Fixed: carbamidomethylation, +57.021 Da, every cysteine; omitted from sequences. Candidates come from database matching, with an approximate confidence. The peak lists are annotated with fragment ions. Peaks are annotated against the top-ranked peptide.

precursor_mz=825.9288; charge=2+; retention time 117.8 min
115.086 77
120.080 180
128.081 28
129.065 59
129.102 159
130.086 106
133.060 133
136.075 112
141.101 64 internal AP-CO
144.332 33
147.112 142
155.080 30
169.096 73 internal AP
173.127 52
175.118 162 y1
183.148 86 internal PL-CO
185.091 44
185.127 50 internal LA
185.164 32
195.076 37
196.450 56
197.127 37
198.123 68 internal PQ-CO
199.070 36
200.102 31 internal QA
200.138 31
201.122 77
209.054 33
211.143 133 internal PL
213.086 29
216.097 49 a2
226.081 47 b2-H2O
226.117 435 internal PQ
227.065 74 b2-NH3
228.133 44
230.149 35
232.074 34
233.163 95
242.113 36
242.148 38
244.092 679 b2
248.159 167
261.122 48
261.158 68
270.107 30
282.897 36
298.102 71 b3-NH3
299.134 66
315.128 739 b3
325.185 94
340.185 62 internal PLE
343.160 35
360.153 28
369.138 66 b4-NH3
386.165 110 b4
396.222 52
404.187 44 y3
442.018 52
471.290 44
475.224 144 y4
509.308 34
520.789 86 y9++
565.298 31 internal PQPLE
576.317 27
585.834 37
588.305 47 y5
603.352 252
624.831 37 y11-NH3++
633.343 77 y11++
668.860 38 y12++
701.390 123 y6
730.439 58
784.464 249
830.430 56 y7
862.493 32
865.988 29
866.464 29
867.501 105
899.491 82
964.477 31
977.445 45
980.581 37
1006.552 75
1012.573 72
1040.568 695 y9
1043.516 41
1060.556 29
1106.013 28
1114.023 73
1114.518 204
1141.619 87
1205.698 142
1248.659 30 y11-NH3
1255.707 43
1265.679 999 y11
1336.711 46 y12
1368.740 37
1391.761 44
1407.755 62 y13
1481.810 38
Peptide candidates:
#1 DQAAPQPLELLANDR | 0.99
Mods: none
Chemical formula: C70H115N21O25
Precursor error: +3.5 ppm
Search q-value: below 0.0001
Taxon: Sparus aurata
Neutral mass: 1649.843 Da
Order not shown by the fragments: D1-Q2, P5-Q6, P7-L8, N13-D14

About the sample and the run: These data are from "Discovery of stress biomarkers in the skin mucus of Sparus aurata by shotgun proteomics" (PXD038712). The biological material was derived from Sparus aurata. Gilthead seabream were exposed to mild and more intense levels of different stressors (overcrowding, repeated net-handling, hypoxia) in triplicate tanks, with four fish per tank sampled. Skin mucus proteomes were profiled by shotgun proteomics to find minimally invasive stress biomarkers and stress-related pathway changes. Sample conditions: material: skin mucus; treatment: hypoxia. Digestion of the proteins employed trypsin. Data were collected on Q Exactive.